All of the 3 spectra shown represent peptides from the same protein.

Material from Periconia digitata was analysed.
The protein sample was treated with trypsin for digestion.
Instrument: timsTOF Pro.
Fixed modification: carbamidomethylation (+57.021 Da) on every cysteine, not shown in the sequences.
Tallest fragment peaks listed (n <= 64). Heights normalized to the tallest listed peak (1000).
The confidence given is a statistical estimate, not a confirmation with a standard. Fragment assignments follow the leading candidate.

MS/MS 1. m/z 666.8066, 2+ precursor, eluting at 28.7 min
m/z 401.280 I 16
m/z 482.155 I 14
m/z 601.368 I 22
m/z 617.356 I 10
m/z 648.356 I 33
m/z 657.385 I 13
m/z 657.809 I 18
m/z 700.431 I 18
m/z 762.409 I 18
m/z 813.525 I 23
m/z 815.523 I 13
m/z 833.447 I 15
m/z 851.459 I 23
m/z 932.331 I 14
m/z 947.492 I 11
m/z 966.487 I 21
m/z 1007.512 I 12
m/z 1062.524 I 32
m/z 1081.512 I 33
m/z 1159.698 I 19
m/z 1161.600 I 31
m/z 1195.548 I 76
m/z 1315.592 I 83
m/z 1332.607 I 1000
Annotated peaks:
401.280: y3
617.356: y5
851.459: y7
966.487: y8
1081.512: y9
1195.548: y10
482.155: b4
932.331: b8
833.447: y7-H2O
657.809: precursor-H2O 2+
1332.607: precursor
Rank 1: HNDDSFTDLLR
Confidence: high

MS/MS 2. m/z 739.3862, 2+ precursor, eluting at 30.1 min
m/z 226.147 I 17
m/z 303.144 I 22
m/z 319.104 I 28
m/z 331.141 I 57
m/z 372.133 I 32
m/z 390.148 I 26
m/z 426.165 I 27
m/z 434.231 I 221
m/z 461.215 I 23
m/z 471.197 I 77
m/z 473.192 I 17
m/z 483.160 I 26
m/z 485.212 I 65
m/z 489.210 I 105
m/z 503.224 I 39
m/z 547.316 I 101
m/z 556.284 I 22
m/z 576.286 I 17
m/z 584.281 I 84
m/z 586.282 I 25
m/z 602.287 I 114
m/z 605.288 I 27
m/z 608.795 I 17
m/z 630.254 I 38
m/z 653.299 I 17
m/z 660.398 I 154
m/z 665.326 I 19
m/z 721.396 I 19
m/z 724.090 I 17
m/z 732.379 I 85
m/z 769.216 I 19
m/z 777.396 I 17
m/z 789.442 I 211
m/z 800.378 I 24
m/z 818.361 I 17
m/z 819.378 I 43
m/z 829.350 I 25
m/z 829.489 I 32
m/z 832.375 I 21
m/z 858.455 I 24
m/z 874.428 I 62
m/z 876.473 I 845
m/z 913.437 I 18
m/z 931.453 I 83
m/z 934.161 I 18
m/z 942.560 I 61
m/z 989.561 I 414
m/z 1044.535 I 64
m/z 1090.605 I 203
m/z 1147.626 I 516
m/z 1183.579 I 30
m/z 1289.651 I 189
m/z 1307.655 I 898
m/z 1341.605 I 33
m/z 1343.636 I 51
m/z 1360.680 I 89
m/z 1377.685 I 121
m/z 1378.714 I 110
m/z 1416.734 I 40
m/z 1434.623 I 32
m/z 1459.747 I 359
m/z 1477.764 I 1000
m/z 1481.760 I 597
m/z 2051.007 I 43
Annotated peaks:
434.231: y4
547.316: y5
660.398: y6
789.442: y7
876.473: y8
989.561: y9
1090.605: y10
1147.626: y11
1307.655: y12
331.141: b3
489.210: b5
602.287: b6
818.361: b8
931.453: b9
1044.535: b10
858.455: y8-H2O
1289.651: y12-H2O
1360.680: y13-H2O
471.197: b5-H2O
584.281: b6-H2O
913.437: b9-H2O
303.144: a3
461.215: a5
1477.764: precursor
319.104: internal-CGT
Rank 1: VACGTISELIGTTR
Confidence: high

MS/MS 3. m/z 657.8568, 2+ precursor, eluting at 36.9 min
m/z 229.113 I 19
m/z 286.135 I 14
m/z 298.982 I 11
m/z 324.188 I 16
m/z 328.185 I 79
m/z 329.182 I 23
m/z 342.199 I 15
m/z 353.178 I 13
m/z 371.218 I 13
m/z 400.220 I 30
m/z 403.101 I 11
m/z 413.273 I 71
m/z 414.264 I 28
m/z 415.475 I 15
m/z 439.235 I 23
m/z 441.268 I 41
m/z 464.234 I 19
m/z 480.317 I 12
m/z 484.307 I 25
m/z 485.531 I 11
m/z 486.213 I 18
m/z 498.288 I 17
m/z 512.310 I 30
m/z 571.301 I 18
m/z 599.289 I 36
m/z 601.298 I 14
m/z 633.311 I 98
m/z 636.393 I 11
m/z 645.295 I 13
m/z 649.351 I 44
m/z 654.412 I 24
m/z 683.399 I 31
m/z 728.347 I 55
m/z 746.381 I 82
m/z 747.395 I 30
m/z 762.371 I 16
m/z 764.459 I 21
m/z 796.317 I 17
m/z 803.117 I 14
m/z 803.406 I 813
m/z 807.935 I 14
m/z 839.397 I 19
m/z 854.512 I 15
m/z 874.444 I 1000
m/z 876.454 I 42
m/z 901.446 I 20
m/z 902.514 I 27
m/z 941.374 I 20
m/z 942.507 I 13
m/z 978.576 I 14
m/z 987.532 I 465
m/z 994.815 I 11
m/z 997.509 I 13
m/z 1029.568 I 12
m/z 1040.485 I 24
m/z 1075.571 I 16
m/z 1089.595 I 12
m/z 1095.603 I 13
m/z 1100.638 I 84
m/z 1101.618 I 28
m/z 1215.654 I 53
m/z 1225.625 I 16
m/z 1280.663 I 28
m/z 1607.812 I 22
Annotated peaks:
633.311: y5
746.381: y6
803.406: y7
874.444: y8
987.532: y9
1100.638: y10
1215.654: y11
328.185: b3
441.268: b4
512.310: b5
413.273: a4
484.307: a5
649.351: precursor-NH3 2+
342.199: internal-DII
Rank 1: VDIIAGLEDIEK
Confidence: high

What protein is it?
Tail specific protease domain-containing protein (PDIGIT_LOCUS2772, A0A9W4U5P7).

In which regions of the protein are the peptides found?
VACGTISELIGTTR (47-60), VDIIAGLEDIEK (117-128), HNDDSFTDLLR (498-508).

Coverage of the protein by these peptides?
Out of 772 residues, 37; that is 5%.